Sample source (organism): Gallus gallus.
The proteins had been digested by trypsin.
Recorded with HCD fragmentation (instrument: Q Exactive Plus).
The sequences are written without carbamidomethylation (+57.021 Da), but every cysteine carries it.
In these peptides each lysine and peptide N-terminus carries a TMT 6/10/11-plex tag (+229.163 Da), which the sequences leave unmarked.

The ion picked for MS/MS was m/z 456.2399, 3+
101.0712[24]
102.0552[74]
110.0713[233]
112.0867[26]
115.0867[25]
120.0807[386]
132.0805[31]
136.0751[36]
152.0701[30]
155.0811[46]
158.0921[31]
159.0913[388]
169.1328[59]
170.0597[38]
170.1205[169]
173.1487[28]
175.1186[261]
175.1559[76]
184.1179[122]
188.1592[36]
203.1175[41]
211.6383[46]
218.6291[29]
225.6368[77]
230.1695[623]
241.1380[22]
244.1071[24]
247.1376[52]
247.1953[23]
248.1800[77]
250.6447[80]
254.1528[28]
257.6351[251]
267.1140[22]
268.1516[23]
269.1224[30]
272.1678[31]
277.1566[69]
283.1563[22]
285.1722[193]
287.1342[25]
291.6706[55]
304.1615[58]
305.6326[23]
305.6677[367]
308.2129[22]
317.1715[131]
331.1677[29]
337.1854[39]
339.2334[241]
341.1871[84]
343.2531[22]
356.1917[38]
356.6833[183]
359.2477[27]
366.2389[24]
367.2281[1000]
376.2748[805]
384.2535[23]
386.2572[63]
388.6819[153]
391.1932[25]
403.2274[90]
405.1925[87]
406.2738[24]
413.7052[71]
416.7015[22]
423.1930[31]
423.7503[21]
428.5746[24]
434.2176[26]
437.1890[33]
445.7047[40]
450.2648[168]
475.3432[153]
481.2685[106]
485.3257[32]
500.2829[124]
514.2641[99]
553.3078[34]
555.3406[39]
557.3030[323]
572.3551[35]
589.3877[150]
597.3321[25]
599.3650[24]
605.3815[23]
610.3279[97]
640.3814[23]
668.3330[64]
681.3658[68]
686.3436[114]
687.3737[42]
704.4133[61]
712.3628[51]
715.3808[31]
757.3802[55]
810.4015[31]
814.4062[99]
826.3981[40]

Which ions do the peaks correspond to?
{"imm. E": 102.0552, "imm. H": 110.0713, "imm. R-NH3": 112.0867, "int(GP)": 155.0811, "y1-NH3": 158.0921, "imm. W": 159.0913, "y1": 175.1186, "b1++": 184.1179, "whole tag": 230.1695, "int(WG)": 244.1071, "y4++": 250.6447, "b2-H2O++": 268.1516, "b2++": 277.1566, "y2-NH3": 287.1342, "y2": 304.1615, "b3++": 305.6677, "a1": 339.2334, "b4++": 341.1871, "b1": 367.2281, "y3": 403.2274, "b6++": 434.2176, "y4": 500.2829, "b2": 553.3078, "y5": 557.3030, "b3": 610.3279, "y6-H2O": 668.3330, "b4": 681.3658, "y6": 686.3436, "y7": 757.3802, "b5": 810.4015, "y8": 814.4062}

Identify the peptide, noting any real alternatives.
1) HWGAEGPVQ[+0.9840]R [very strong, 99%]

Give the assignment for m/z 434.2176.
m/z 434.2176 is identified as b6++, representing the first 6 residues (HWGAEG), charge 2+.

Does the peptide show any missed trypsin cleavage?
Missed cleavages: none.